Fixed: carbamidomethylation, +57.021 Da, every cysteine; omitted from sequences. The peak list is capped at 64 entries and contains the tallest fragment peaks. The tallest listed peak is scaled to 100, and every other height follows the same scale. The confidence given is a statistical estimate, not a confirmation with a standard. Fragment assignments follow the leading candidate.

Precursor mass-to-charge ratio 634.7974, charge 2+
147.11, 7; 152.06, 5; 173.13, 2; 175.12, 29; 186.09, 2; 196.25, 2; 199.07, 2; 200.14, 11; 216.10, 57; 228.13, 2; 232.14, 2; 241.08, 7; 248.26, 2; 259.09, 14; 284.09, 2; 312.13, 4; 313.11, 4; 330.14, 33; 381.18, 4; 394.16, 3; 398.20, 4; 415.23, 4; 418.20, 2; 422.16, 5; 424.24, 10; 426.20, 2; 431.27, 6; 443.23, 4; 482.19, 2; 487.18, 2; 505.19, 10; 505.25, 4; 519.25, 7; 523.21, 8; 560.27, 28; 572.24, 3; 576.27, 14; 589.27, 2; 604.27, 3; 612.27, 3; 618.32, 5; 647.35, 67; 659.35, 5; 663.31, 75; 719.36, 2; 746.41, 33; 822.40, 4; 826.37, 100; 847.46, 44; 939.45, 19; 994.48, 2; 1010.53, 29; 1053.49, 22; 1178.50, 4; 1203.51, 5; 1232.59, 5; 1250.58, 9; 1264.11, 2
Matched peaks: y1 = 175.12 | b2-NH3 = 199.07 | int(NL-CO) = 200.14 | b2 = 216.10 | int(NL) = 228.13 | b3-H2O = 312.13 | b3-NH3 = 313.11 | b3 = 330.14 | a4 = 415.23 | y3 = 418.20 | b4-NH3 = 426.20 | b4 = 443.23 | y5 = 576.27 | y6 = 663.31 | y7 = 826.37 | y8 = 939.45 | y9 = 1053.49
Shortlist:
1) TNNLYSASQDR 0.99
Theoretical neutral mass: 1267.5793 Da | Mass error: +0.8 ppm | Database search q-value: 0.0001 | Protein match: WD_REPEATS_REGION domain-containing protein (CELE_T02H6.1, A9D0C6)

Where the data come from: Source organism: Caenorhabditis elegans. Experimental condition: material: whole worm lysate, RNA bait pulldown; time: gravid adult; medium: NGM plates with E. coli HB101. Proteins were digested with trypsin. The measurements were made on Q Exactive. Fragment m/z values are singly charged equivalents where a charge could be assigned, and as recorded otherwise.